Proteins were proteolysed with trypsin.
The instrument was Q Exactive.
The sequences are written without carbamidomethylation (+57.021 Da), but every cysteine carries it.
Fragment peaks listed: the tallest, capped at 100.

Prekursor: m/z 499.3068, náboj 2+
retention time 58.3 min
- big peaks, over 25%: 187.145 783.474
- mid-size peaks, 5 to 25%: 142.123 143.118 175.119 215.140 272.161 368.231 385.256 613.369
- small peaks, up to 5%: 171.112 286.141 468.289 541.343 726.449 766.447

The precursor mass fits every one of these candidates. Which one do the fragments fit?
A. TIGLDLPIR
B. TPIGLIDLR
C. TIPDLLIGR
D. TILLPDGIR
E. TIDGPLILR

The peptide is TIGLDLPIR (A). Matched b and y ions per candidate: 7 for A, 1 for B, 3 for C, 3 for D and 3 for E.

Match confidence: 0.99
Ion assignments: {"a2+": 187.145, "y7+": 783.474, "y5+": 613.369, "b2+": 215.140, "y3+": 385.256, "y3-NH3+": 368.231, "b3+": 272.161, "y1+": 175.119, "int(IG-CO)": 143.118, "y6+": 726.449, "int(GLD)": 286.141, "int(IG)": 171.112, "y7-NH3+": 766.447}